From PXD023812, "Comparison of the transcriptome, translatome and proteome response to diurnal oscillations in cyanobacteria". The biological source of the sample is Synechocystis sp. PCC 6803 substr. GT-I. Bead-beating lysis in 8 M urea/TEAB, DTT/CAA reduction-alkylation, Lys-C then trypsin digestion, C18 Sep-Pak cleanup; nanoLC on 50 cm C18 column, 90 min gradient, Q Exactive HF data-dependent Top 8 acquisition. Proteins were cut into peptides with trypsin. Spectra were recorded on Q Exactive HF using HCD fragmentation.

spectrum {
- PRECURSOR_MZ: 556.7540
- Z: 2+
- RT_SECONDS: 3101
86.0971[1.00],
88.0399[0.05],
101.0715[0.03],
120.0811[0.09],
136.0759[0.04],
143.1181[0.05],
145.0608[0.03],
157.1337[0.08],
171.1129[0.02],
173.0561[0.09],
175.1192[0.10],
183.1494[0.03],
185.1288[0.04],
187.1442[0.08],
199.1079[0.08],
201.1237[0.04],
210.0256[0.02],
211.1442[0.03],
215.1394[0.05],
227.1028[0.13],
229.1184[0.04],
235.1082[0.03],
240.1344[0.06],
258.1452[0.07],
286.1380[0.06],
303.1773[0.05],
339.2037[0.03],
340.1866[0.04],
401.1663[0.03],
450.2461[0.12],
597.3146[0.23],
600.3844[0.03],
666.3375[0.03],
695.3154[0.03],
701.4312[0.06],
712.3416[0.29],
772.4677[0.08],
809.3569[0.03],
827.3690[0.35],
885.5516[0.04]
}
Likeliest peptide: DGLDN[+0.9840]FFQR
Confidence: 99%
Elemental formula: C49H69N13O17
Precursor error: +0.0 ppm
Intensity explained: 74%
Backbone bonds with an ion: 7 of 8
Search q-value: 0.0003
Species: Synechocystis sp.
Observed mass: 1111.493 Da
Order not fixed by the main ion series: D1-G2
Matched peaks:
86.0971: Imm-L/I
827.3690: y_6
712.3416: y_5
597.3146: y_4
450.2461: y_3
175.1192: y_1
173.0561: b_2
120.0811: Imm-F
258.1452: a_3
286.1380: b_3
303.1773: y_2
143.1181: int. GL-CO
88.0399: a_1
229.1184: int. LD
201.1237: int. LD-CO
809.3569: y_6-H2O
145.0608: a_2
695.3154: y_5-NH3
101.0715: Imm-Q
401.1663: b_4
171.1129: int. GL